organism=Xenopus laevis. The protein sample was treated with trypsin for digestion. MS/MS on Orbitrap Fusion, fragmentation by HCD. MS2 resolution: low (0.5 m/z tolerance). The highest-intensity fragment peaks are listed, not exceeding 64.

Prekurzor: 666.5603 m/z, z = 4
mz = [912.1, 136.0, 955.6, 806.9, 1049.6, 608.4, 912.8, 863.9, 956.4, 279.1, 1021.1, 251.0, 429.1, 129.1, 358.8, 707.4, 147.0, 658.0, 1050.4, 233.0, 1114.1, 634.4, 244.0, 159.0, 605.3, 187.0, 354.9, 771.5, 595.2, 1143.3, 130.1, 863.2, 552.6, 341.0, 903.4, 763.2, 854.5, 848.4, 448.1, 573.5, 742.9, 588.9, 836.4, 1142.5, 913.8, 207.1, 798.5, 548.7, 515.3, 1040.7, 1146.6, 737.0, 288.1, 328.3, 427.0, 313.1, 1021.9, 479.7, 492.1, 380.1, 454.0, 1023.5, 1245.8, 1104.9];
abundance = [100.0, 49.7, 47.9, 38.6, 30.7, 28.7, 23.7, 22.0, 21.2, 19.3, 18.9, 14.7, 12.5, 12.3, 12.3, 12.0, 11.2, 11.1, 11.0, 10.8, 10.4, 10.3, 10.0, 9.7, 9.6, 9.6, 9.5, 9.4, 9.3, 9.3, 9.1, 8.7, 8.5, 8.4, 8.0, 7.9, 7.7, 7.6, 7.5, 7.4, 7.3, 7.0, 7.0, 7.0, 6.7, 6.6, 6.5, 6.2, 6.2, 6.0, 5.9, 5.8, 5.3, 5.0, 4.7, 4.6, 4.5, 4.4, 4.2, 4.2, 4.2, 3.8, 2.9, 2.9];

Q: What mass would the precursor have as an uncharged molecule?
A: 2662.212 Da = 4 × (m/z − 1.00728).

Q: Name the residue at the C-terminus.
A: Lysine [K].

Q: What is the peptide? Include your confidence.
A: YDTGEGMSPLAQMEEERREHVAK
Assignment confidence: high

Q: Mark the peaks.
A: {"y1-H2O+": 129.1, "Imm-Y": 136.0, "y1+": 147.0, "a2+": 251.0, "b2+": 279.1, "b3+": 380.1, "b11-H2O++": 552.6, "a6+": 595.2, "b6-H2O+": 605.3, "y15+++": 608.4, "y11++": 707.4, "y12++": 771.5, "y13++": 806.9, "y14-H2O++": 854.5, "y15++": 912.1, "y16++": 955.6, "y17++": 1021.1, "a10+": 1023.5, "y18++": 1049.6, "y19++": 1114.1, "y20++": 1142.5}

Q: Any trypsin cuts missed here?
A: Missed sites: 2, after R17 and R18.

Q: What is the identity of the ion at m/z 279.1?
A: You are looking at b2+ at m/z 279.1, which corresponds to the first 2 residues (YD), charge 1+.

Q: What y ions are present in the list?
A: y1, y11, y12, y13, y15, y16, y17, y18, y19 and y20.